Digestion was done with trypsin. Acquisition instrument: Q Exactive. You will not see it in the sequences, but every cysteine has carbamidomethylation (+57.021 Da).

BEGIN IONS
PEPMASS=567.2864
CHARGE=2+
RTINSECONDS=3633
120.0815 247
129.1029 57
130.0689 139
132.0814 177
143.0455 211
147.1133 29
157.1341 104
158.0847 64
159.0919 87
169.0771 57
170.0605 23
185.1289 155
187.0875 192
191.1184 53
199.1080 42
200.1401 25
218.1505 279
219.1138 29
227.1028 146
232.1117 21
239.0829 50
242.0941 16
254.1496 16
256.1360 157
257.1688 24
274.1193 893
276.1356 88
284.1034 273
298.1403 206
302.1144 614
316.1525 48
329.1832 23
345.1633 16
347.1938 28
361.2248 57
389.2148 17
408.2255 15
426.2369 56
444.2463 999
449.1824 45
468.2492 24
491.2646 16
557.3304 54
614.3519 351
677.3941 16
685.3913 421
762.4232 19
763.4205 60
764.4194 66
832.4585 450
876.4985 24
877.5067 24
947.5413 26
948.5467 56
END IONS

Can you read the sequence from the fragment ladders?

Precursor m/z 567.2864, charge 2+, neutral mass 1132.558 Da.

Reading the y ions from the C-terminus, with water plus a proton (19.018) as the start:
y1 147.1133: +128.0955 = K
y2 218.1505: +71.0372 = A
y3 347.1938: +129.0433 = E
y4 444.2463: +97.0525 = P
y5 557.3304: +113.0841 = L/I
y6 614.3519: +57.0215 = G
y7 685.3913: +71.0394 = A
y8 832.4585: +147.0672 = F
Last y ion to whole peptide (MH+): 301.11 = a gap that fits D + W (order open)

b series, N-terminal residue first, counted from a proton (1.007):
b2 302.1144: +301.1071 = a gap that fits D + W (order open)
b3 449.1824: +147.0680 = F

Sequence with mass gaps: [301.1071]FAGLPEAK. Read L as L or I.

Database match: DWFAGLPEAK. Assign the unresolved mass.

The gap of 301.1071 is DW, calculated 301.106.
Total: 1132.555 Da calculated, 1132.558 Da from the precursor.

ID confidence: 99%
Peak annotations: 444.2463 is y4, 274.1193 is a2, 302.1144 is b2, 832.4585 is y8, 685.3913 is y7, 614.3519 is y6, 218.1505 is y2, 284.1034 is b2-H2O, 120.0815 is Imm-F, 298.1403 is internal PEA, 227.1028 is internal PE, 276.1356 is internal FAG, 159.0919 is Imm-W, 129.1029 is y1-H2O, 426.2369 is y4-H2O, 557.3304 is y5, 191.1184 is internal FA-CO, 449.1824 is b3, 199.1080 is internal PE-CO, 219.1138 is internal FA, 147.1133 is y1, 347.1938 is y3, 200.1401 is y2-H2O, 329.1832 is y3-H2O